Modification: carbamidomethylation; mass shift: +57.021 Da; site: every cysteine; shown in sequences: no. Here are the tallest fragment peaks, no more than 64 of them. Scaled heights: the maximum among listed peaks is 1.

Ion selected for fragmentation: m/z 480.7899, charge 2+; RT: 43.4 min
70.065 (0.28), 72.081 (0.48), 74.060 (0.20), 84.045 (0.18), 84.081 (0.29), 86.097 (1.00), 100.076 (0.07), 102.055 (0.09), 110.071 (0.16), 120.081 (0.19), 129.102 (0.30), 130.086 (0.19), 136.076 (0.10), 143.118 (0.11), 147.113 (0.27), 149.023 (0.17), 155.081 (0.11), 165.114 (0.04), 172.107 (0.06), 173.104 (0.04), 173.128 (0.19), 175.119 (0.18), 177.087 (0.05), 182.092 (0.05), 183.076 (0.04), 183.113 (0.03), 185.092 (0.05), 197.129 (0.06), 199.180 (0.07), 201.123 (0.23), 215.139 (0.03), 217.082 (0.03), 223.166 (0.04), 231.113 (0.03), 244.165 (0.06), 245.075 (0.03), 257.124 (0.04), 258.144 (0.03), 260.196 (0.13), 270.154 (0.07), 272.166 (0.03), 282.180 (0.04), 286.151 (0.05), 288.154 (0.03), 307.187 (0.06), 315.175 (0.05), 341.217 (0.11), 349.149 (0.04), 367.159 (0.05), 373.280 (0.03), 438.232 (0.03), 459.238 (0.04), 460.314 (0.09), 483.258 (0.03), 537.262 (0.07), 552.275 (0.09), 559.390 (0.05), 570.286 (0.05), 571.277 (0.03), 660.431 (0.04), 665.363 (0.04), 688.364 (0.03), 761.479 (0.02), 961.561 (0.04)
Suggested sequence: QATTVSLLK, probability 0.99
Elemental formula: C42H77N11O14; Calculated monoisotopic mass: 959.5651 Da; Error: +0.1 ppm; Taxon: Schistosoma mansoni; Order taken from the database: Q1-A2
Annotation: imm. V at 72.08, imm. T at 74.06, imm. Q-NH3 at 84.05, imm. K-NH3 at 84.08, imm. L/I at 86.10, y(1)-H2O at 129.10, y(1)-NH3 at 130.09, y(1) at 147.11, a(2) at 172.11, b(2)-H2O at 182.09, b(2)-NH3 at 183.08, y(2) at 260.20, int TVS at 288.15, y(3) at 373.28, y(4) at 460.31, b(5)-H2O at 483.26, y(5) at 559.39, b(6)-H2O at 570.29, b(6)-NH3 at 571.28, y(6) at 660.43, y(7) at 761.48

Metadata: The sample was prepared from Schistosoma mansoni. Recorded for this sample: material: male head; time: adult, 45 days after mouse infection; sex: male. The enzyme used for digestion was trypsin.